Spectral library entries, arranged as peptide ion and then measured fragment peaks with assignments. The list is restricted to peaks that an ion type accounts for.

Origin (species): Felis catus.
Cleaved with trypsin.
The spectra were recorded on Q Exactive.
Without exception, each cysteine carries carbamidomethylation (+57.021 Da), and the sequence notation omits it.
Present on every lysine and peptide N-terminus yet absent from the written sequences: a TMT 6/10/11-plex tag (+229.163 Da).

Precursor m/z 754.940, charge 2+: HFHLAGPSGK
(110.071;14) "imm. H"
(223.156;3) "int HL-CO"
(230.170;100) "tag ion"
(251.150;2) "int HL"
(285.135;9) "int FH"
(339.234;12) "a1"
(367.229;39) "b1"
(376.274;9) "y1"
(398.218;4) "int FHL"
(433.298;4) "y2"
(486.302;7) "a2"
(498.292;2) "y8^2"
(514.299;24) "b2"
(617.383;12) "y4"
(623.359;9) "a3"
(651.358;28) "b3"
(674.402;30) "y5"
(736.445;4) "a4"
(745.441;41) "y6"
(764.438;18) "b4"
(835.471;13) "b5"
(858.522;24) "y7"
(892.488;3) "b6"
(995.590;14) "y8"
(1142.642;8) "y9"
ID confidence: firm

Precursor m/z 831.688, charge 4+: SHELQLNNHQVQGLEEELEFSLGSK
(101.071;3) "imm. Q"
(102.056;22) "imm. E"
(110.072;22) "imm. H"
(120.081;52) "imm. F"
(171.112;3) "int GL"
(173.129;3) "int SL-CO"
(183.113;3) "int SL-H2O"
(201.123;3) "int SL"
(215.139;3) "int EL-CO"
(230.171;57) "tag ion"
(235.108;4) "int FS"
(241.082;11) "int EE-H2O"
(243.134;13) "int EL"
(259.092;11) "int EE"
(317.202;3) "b1"
(376.276;61) "y1"
(412.727;4) "b5^2"
(463.309;37) "y2"
(502.316;4) "y3-H2O"
(520.330;100) "y3"
(572.297;10) "b13^3"
(583.302;10) "b3"
(609.994;4) "b14^3"
(633.411;21) "y4"
(651.838;10) "b9^2"
(653.006;8) "b15^3"
(696.382;4) "b4"
(715.870;23) "b10^2"
(720.446;21) "y5"
(756.890;7) "b11-NH3^2"
(765.404;31) "b11^2"
(824.444;8) "b5"
(829.432;24) "b12^2"
(857.944;27) "b13^2"
(867.509;11) "y6"
(914.493;20) "b14^2"
(937.519;4) "b6"
(979.013;19) "b15^2"
(1043.529;16) "b16^2"
(1108.046;27) "b17^2"
(1229.111;3) "b19^2"
ID confidence: firm

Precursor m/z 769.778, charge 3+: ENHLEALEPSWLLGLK
(102.056;9) "imm. E"
(110.072;40) "imm. H"
(157.097;11) "int PS-CO"
(159.092;94) "imm. W"
(167.082;13) "int PS-H2O"
(185.092;17) "int PS"
(230.171;88) "tag ion"
(305.661;31) "b3^2"
(353.160;13) "int PSW-H2O"
(362.204;17) "b4^2"
(371.172;12) "int PSW"
(376.276;88) "y1"
(426.725;75) "b5^2"
(462.244;100) "b6^2"
(473.256;16) "b2"
(489.362;20) "y2"
(518.784;14) "b7^2"
(546.382;94) "y3"
(582.320;10) "a3"
(583.308;35) "b8^2"
(610.315;47) "b3"
(631.828;9) "b9^2"
(659.465;62) "y4"
(666.343;11) "b10-H2O^2"
(723.393;17) "b4"
(772.557;24) "y5"
(852.435;21) "b5"
(923.480;23) "b6"
(1036.556;14) "b7"
(1142.713;17) "y8"
(1165.609;29) "b8"
ID confidence: firm